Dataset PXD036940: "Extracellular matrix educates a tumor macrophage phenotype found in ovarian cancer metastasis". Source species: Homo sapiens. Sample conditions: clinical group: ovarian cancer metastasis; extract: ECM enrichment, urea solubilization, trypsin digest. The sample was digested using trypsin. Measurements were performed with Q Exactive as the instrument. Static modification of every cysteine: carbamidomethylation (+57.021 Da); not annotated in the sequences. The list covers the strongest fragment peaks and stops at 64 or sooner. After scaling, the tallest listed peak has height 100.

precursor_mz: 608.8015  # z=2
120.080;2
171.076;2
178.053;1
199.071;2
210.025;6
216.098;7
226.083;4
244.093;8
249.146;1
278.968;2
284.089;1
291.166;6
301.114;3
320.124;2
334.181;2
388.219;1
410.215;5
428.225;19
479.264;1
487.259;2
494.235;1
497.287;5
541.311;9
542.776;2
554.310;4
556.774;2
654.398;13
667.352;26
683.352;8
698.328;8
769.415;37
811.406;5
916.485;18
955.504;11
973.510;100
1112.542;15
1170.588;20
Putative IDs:
#1 NEGFDLLHSGK: 0.99
Modifications: none; Chemical formula: C53H81N15O18; Calculated mass: 1215.5884 Da; Intensity explained: 70%; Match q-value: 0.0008; Measured neutral mass: 1215.588 Da
Ions assigned: 291.166 is y3 +SGK, 428.225 is y4 +H, 541.311 is y5 +L, 654.398 is y6 +L, 769.415 is y7 +D, 916.485 is y8 +F, 973.510 is y9 +G, 487.259 is y9^2, 244.093 is b2 +NE, 301.114 is b3 +G, 410.215 is y4-H2O, 955.504 is y9-H2O, 542.776 is y10-H2O^2, 226.083 is b2-H2O, 284.089 is b3-NH3, 216.098 is a2, 320.124 is int GFD, 479.264 is int DLLH, 120.080 is imm F